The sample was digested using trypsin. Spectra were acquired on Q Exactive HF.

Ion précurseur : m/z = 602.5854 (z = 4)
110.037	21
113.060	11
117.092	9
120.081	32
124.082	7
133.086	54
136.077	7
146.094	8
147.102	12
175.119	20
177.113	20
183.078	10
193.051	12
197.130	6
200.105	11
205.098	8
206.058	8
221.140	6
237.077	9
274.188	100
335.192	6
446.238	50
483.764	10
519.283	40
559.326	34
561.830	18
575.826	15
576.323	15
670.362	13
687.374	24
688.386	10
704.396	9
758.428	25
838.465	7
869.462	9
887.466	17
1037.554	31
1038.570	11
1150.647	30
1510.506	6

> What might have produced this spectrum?
FGAQLAHIQALISGIEAQLGDVR
Confidence: 99%

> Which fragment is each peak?
120.081 -> F immonium | 175.119 -> y1 | 200.105 -> AQ internal | 205.098 -> b2 | 274.188 -> y2 | 335.192 -> y6-H2O++ | 446.238 -> y4 | 483.764 -> b9++ | 519.283 -> b10++ | 559.326 -> y5 | 575.826 -> b11++ | 576.323 -> b11++ iso1 | 670.362 -> y6-NH3 | 687.374 -> y6 | 704.396 -> b14++ | 758.428 -> y7 | 838.465 -> b8 | 869.462 -> y8-H2O | 887.466 -> y8 | 1037.554 -> b10 | 1150.647 -> b11

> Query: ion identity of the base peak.
m/z 274.188, ion y2, the last 2 residues (VR), charge 1+.

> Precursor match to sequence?
Theoretical m/z 602.5828; mass error +4.4 ppm.

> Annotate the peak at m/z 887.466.
The ion y8 gives the peak at m/z 887.466; it corresponds to the last 8 residues (EAQLGDVR), charge 1+.

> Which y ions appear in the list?
y1, y2, y4, y5, y6, y7 and y8.